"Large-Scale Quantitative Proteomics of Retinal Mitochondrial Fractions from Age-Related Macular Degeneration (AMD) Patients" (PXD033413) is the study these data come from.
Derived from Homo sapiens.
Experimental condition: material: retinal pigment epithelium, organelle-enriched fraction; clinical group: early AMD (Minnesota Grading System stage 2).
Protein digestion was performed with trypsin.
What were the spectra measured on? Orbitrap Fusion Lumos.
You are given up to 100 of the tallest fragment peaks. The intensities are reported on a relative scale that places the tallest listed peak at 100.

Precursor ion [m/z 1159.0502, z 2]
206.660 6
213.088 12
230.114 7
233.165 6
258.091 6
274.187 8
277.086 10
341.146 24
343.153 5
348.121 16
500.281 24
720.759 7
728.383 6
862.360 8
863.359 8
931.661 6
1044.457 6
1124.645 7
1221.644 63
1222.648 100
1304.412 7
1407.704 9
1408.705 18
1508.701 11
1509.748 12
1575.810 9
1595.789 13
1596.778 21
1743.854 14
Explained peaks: y2 = 274.187; PDQ internal = 341.146; y4 = 500.281; y11 = 1221.644; y13 = 1407.704; y15 = 1595.789
Proposed peptide: SFPDQFSTGEPPALDEVPEVR - 90%
Modifications: none
Molecular formula: C103H153N25O36
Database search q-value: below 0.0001
Source protein: Carboxypeptidase D (CPD, O75976)
Residues: 219-239